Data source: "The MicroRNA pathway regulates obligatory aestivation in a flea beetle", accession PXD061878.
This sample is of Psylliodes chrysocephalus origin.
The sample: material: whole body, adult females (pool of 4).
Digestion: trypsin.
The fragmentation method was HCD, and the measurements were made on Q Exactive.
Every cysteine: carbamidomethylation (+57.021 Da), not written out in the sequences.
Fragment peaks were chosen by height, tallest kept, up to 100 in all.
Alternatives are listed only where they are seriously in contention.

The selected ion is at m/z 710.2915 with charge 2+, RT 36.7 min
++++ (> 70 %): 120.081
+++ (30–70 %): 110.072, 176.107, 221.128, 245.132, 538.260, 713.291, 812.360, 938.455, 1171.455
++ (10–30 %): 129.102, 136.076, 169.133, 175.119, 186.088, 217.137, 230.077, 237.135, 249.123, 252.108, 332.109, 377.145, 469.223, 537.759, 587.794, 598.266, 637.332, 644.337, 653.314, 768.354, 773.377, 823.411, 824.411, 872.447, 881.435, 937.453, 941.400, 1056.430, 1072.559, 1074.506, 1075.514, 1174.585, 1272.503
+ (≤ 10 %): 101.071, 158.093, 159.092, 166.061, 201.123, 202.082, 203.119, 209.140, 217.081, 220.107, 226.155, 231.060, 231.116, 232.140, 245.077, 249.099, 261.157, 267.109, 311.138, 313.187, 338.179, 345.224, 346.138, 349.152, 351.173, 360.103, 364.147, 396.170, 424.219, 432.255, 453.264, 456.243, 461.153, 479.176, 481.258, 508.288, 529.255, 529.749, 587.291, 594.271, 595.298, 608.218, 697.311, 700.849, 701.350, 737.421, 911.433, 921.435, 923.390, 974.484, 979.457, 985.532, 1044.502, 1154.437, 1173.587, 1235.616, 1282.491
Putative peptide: FTDDEVDEMYR - 99%
Mods: none
Chemical formula: C60H86N14O24S
Theoretical neutral mass: 1418.5660 Da
Error: +1.7 ppm
Intensity explained: 37%
Cleavages seen: 10 of 10
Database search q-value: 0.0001
Taxon: Psylliodes chrysocephalus
Measured neutral mass: 1418.568 Da
Annotation:
- 175.119: y_1
- 338.179: y_2
- 469.223: y_3
- 598.266: y_4
- 713.291: y_5
- 812.360: y_6
- 941.400: y_7
- 1056.430: y_8
- 1171.455: y_9
- 1272.503: y_10
- 249.123: b_2
- 364.147: b_3
- 479.176: b_4
- 608.218: b_5
- 158.093: y_1-NH3
- 923.390: y_7-H2O
- 1154.437: y_9-NH3
- 346.138: b_3-H2O
- 221.128: a_2
- 332.109: TDD internal
- 360.103: DDE internal
- 461.153: TDDE internal
- 120.081: immonium F
- 136.076: immonium Y
Looks chimeric with: LMVHNWEYLGR, charge 2, m/z 709.36; its peaks: y_2 232.140, b_2 245.132, y_3 345.224, b_4 481.258, y_4 508.288, b_5 595.298, y_5 637.332, y_6 823.411, y_7 937.453, y_8 1074.506